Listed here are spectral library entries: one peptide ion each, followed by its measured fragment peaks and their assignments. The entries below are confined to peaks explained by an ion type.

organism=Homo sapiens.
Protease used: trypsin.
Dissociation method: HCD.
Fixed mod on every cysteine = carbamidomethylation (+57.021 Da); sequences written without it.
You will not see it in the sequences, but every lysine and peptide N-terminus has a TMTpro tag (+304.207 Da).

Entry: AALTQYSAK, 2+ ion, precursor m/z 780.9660
305.22 60 cleaved tag
348.26 37 a1
376.25 100 b1
447.29 96 b2
451.32 77 y1
522.36 42 y2
560.37 89 b3
609.39 71 y3
661.42 46 b4
771.46 30 b5-18
772.46 71 y4
789.48 68 b5
883.48 27 y5-17
900.52 21 y5
924.55 18 a6
952.54 47 b6
1001.57 46 y6
1039.58 31 b7
1110.61 18 b8
1114.64 20 y7
1185.68 17 y8
Conf.: 99%